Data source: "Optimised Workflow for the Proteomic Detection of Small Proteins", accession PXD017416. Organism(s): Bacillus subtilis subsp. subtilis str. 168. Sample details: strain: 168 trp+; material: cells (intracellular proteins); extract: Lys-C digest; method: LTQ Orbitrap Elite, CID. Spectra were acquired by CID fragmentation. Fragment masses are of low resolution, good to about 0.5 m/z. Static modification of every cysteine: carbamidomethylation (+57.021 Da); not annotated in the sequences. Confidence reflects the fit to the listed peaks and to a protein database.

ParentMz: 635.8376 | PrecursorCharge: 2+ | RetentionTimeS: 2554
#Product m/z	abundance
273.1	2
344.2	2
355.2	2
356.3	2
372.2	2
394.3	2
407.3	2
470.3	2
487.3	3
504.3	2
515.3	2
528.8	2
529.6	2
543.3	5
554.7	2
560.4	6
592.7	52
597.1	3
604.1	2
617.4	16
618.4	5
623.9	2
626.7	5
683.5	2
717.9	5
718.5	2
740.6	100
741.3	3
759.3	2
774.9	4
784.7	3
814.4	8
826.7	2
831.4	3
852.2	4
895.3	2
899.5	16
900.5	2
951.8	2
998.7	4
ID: TGNVDTYLLFK
Posterior probability: 85%
Alternative assignments: something unlisted 15%
Modified residues: none
Calculated monoisotopic mass: 1269.6605 Da
Precursor error: +0.1 ppm
Bond coverage: 4 of 10
From protein: Uncharacterized protein YqzL (yqzL, C0H452)
Species: Bacillus subtilis
Measured neutral mass: 1269.661 Da
Termini: one end was not made by the enzyme
Annotation:
899.5 → y7
560.4 → a6
998.7 → y8
487.3 → b5
372.2 → b4
407.3 → y3
900.5 → y7 M+1
470.3 → b5-NH3
355.2 → b4-NH3